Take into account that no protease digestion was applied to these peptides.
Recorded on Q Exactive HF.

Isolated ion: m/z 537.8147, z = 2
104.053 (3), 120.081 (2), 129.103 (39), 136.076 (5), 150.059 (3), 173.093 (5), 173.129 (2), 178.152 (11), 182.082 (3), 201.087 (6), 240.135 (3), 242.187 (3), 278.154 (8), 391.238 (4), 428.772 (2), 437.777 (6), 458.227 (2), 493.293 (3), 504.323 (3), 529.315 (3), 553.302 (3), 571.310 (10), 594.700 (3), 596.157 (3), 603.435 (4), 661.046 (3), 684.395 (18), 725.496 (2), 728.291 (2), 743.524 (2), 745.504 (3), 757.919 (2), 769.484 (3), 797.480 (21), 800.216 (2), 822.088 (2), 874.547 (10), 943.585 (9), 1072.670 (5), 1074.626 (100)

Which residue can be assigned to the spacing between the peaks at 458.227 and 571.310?
The gap amounts to 113.083; the matching residue is leucine or isoleucine (L/I) at residue mass 113.084.

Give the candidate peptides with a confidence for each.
{"AEEKLILKM": "99%"}

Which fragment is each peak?
150.059 y1, 278.154 y2, 391.238 y3, 504.323 y4, 745.504 y6, 874.547 y7, 437.777 y7++, 201.087 b2, 458.227 b4, 571.310 b5, 684.395 b6, 797.480 b7, 428.772 y7-H2O++, 493.293 y8-H2O++, 553.302 b5-H2O, 173.093 a2, 769.484 a7, 1074.626 precursor, 104.053 immonium M

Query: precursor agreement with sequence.
Error -0.6 ppm vs. calculated m/z 537.8150.

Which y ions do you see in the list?
y1, y2, y3, y4, y6 and y7.

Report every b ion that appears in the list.
b2, b4, b5, b6 and b7.

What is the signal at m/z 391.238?
That peak, m/z 391.238, is y3: the last 3 residues (LKM), charge 1+.